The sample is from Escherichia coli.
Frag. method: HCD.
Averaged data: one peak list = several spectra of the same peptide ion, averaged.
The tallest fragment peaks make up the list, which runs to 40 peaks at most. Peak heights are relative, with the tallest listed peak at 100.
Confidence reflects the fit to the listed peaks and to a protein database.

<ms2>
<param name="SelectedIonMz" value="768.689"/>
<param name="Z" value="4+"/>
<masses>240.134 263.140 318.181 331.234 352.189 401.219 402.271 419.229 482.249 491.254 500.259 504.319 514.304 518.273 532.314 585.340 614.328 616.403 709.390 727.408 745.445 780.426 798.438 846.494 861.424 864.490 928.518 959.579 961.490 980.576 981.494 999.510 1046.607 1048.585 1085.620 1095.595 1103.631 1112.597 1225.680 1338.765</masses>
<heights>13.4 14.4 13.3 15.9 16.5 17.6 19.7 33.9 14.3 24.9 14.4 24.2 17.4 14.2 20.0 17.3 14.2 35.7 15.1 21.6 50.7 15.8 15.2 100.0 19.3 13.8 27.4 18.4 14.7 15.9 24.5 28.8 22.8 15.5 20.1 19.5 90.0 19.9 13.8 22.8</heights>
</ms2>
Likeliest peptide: EGIEKGIANSILIKFNQIGSLTETLAAIK (99%)
Chemical formula: C138H235N35O43
Monoisotopic mass: 3070.7278 Da
Explained intensity: 68%
Backbone bonds with an ion: 15 of 28
Order taken from the database: E1-A8, N9-S10, K14-N16, T24-L25, A27-K29
Identified fragments:
y3+ 331.234
y4+ 402.271
b10-H2O++ 491.254
b10++ 500.259
internal KFNQ 518.273
y6+ 616.403
b7-H2O+ 709.390
y7+ 745.445
b8-H2O+ 780.426
b8+ 798.438
y8+ 846.494
b16++ 864.490
b17++ 928.518
y9+ 959.579
y18++ 980.576
b10-H2O+ 981.494
b10+ 999.510
y10+ 1046.607
y11-H2O+ 1085.620
y11+ 1103.631
b11+ 1112.597
b12+ 1225.680
b13+ 1338.765